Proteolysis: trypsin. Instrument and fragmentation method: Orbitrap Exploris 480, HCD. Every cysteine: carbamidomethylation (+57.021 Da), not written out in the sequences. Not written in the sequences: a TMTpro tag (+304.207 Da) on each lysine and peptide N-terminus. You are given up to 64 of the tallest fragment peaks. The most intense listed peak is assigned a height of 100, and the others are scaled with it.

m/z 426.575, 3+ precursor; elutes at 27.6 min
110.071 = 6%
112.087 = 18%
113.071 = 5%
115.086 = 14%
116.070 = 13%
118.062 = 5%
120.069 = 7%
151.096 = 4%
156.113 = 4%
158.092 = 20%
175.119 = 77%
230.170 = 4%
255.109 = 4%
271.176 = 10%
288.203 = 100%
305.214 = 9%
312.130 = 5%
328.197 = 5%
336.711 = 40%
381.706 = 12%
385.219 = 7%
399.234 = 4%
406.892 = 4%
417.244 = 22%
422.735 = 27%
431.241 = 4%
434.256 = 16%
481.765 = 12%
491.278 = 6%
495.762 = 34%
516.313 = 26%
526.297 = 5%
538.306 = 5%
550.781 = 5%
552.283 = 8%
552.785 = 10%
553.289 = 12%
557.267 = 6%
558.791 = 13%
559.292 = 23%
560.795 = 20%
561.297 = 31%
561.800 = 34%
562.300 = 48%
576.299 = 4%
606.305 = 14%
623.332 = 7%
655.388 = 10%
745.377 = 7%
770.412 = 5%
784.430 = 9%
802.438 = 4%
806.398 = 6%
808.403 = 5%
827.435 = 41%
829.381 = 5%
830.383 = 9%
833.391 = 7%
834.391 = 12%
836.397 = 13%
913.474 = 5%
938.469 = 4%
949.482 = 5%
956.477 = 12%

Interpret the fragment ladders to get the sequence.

Precursor m/z 426.575 at 3+ works out to 1276.703 Da neutral mass.

y-ion ladder, read starting at the C-terminus, from H2O plus a proton (19.018):
y1 175.119: +156.101 = R
y2 288.203: +113.084 = L/I
y3 417.244: +129.041 = E
y4 516.313: +99.069 = V
Step from the last y ion to MH+: 761.40 = an unassigned stretch

Reading the b ions from the N-terminus, with a proton (1.007) as the start:
b1 434.256: +433.249 = E with the terminal +304.21
b2 491.278: +57.022 = G
b3 606.305: +115.027 = D

Between the cleavages of b 606.305 and y 516.313, by the precursor mass: 156.10 = R

We match the spectrum to EGDRVEIR, calculated mass 1276.706 Da. The steps do not tell L from I, so the letters chosen there are not shown by the ladders.

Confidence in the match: 99%
What each peak is: y1 +R 175.119, y2 +I 288.203, y3 +E 417.244, y4 +V 516.313, y5++ +R 336.711, y7++ +GD 422.735, b1 +E 434.256, b2 +G 491.278, b3 +D 606.305, b4++ +R 381.706, b5++ +V 431.241, b6++ +E 495.762, y1-NH3 158.092, y2-NH3 271.176, y3-H2O 399.234, y5-NH3 655.388, y5-NH3++ 328.197, y6-NH3 770.412, y6-H2O++ 385.219, y7-NH3 827.435, b4-NH3 745.377, immonium R-NH3 112.087, tag ion 305.214